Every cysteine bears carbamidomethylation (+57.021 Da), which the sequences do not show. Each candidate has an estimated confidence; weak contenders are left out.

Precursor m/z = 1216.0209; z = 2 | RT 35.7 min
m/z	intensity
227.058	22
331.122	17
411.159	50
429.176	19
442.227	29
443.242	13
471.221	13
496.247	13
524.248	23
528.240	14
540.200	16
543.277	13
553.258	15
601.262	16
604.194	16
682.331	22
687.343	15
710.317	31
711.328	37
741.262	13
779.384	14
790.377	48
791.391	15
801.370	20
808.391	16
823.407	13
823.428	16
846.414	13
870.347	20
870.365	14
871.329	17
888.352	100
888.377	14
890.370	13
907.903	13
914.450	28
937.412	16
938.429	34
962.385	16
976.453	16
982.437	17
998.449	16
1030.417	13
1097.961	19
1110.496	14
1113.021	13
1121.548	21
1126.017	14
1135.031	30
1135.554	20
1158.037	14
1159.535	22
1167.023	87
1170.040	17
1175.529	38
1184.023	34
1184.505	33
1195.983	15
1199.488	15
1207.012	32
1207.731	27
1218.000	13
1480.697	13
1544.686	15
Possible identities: {"HGTDLWIDNM(+15.99)SSAVPNHS(+79.97)PEK": 0.90}
Elemental formula: C100H152N29O38PS | Calculated mass: 2430.0311 Da | Mass error: -1.6 ppm | Share of listed intensity explained: 38% | Cleavages seen: 8 of 20 | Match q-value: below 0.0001 | Protein's organism: Homo sapiens | Order taken from the database: H1-D4, N9-M10, S11-V14, P15-H17, S18-K21
Matched peaks: 540.200 is y4 | 888.352 is y7 +PNH | 411.159 is b4 | 524.248 is b5 +L | 710.317 is b6 +W | 823.407 is b7 +I | 938.429 is b8 +D | 1199.488 is b10 +NM(+15.99) | 442.227 is y4-H3PO4 | 790.377 is y7-H3PO4 | 870.347 is y7-H2O | 871.329 is y7-NH3 | 937.412 is b17-H2O++ | 496.247 is a5 | 1167.023 is precursor-H3PO4++ | 1207.012 is precursor-H2O++

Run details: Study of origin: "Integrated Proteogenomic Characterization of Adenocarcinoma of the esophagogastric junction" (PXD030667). Organism(s): Homo sapiens. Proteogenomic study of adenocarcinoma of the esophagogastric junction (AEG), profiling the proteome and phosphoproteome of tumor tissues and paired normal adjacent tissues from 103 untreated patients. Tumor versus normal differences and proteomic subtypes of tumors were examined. Protease used: trypsin. MS/MS acquired on autoflex.